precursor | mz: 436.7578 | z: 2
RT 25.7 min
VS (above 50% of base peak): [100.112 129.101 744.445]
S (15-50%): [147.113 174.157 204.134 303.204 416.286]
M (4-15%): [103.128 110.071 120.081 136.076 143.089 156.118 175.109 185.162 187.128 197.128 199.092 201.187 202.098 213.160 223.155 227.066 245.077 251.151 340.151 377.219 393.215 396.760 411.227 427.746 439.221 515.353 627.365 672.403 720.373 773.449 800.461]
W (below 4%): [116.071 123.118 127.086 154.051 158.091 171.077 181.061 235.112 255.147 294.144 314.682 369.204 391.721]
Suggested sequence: EDLVLVGK (prob. 99%)
Modified residues: none; Calculated monoisotopic mass: 871.5015 Da; Precursor mass error: -0.5 ppm; Share of listed intensity explained: 39%; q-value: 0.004; Precursor neutral mass: 871.501 Da; Order taken from the database: E1-D2
Peak labels: 129.101 = y1-H2O, 204.134 = y2, 416.286 = y4, 303.204 = y3, 147.113 = y1, 515.353 = y5, 245.077 = b2, 439.221 = b4-H2O, 340.151 = b3-H2O, 227.066 = b2-H2O, 427.746 = parent-H2O^2+

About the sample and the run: The peptides result from digestion with trypsin.